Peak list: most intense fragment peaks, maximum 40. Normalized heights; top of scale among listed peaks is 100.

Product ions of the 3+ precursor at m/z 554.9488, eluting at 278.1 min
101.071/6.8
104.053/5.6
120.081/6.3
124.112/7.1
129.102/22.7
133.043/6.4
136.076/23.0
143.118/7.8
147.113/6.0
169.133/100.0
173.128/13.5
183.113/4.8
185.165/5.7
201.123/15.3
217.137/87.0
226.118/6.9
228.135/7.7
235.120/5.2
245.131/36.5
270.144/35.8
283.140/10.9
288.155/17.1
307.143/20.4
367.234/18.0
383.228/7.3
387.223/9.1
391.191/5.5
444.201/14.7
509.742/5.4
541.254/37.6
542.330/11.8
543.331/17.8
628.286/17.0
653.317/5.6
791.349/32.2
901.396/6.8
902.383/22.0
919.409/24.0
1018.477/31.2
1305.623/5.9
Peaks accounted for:
  147.113 y1 +K
  307.143 y2 +C(cam)
  444.201 y3 +H
  541.254 y4 +P
  628.286 y5 +S
  791.349 y6 +Y
  919.409 y7 +Q
  1018.477 y8 +V
  509.742 y8++
  1305.623 y11 +SSI
  653.317 y11++
  245.131 b2 +LM
  129.102 y1-H2O
  901.396 y7-H2O
  902.383 y7-NH3
  217.137 a2
  173.128 int. IS-CO
  183.113 int. IS-H2O
  201.123 int. IS
  228.135 int. VQ
  235.120 int. PH
  270.144 int. ISS-H2O
  288.155 int. ISS
  387.223 int. SSIV
  101.071 immonium Q
  104.053 immonium M
  133.043 immonium C(cam)
  136.076 immonium Y
Rank 1: LMISSIVQYSPHC(cam)K (confidence 99%)
Mass error: -1.4 ppm
Intensity explained: 72%
Bond coverage: 10 of 13
Source protein: L-lactate dehydrogenase A-like 6B (LDHAL6B, Q9BYZ2)
Location: 168-181
Species: Homo sapiens
Neutral mass: 1661.825 Da
Order not fixed by the main ion series: L1-M2, S4-I6

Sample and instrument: Sample species: Homo sapiens. Experimental condition: material: ejaculated spermatozoa. Digested with trypsin. The peptide ions were fragmented by HCD.